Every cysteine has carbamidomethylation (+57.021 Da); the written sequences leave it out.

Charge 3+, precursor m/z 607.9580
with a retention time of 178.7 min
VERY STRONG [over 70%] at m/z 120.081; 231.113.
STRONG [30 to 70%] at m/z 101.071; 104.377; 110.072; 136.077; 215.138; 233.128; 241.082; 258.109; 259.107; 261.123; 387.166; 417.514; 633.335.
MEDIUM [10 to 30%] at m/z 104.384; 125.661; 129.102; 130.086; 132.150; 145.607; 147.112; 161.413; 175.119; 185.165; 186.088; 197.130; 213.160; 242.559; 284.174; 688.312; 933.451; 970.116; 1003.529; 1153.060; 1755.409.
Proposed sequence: [-17.0265]-QFQELPYYHTFTHK, probability 0.90
Chemical formula: C88H116N20O23
Precursor error: -0.0 ppm
Share of listed intensity explained: 62%
Taxon: Bordetella bronchiseptica
Order taken from the database: Q1-F2, E4-Y7, Y8-H9, T10-T12
Ions assigned:
mz,ion
101.071,imm. Q
110.072,imm. H
120.081,imm. F
129.102,y1-H2O
130.086,y1-NH3
136.077,imm. Y
147.112,y1
231.113,a2
233.128,int(PY-CO)
258.109,int(QE)
259.107,b2
261.123,int(PY)
284.174,y2
387.166,b3
633.335,y5
933.451,y7

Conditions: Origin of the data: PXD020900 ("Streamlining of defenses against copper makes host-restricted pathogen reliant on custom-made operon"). The specimen is from Bordetella bronchiseptica. The sample: material: cells; medium: Stainer-Scholte medium. Protease: trypsin. The instrument in this experiment was Q Exactive.